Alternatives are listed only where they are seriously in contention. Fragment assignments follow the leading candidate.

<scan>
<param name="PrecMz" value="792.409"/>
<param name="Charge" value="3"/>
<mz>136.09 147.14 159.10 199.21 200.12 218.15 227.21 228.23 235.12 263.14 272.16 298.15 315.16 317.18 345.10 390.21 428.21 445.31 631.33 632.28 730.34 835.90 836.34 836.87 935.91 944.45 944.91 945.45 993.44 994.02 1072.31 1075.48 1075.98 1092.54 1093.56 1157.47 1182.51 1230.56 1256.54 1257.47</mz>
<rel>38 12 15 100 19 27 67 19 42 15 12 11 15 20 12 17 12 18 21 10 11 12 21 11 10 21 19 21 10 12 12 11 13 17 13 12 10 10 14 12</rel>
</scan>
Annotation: 147.14 -> y1 +K; 218.15 -> y2 +A; 317.18 -> y3 +V; 445.31 -> y4 +Q; 631.33 -> y5 +W; 730.34 -> y6 +V; 945.45 -> y8 +SQ; 1092.54 -> y9 +F; 836.34 -> y15^2+; 993.44 -> y18^2+ +VTD; 227.21 -> b2 +LI; 390.21 -> b3 +Y; 428.21 -> y4-NH3; 199.21 -> a2; 944.45 -> b9-NH3 or y17^2+; 1075.48 -> y9-NH3 or y19^2+; 136.09 -> imm. Y; 159.10 -> imm. W; 632.28 -> y5 M+1; 1093.56 -> y9 M+1
Hits:
  LIYVTDAGQANHFSQVWQVAK (0.99)
PTMs: none
Calculated monoisotopic mass: 2374.2070 Da
Matched intensity: 62%
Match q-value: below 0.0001
Protein: Arginine--tRNA ligase (argS, Q10XL4)
Residues: 337-357
Observed mass: 2374.205 Da

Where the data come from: The sample derives from Trichodesmium erythraeum IMS101. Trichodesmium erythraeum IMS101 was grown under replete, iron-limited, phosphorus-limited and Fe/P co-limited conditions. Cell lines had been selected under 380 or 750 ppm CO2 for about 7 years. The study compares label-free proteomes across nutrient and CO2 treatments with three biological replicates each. Conditions of this sample: strain: IMS101. Peptides were produced with trypsin as the protease. Measured on Orbitrap Fusion. Fragments were measured at unit resolution, so match them within 0.5 m/z.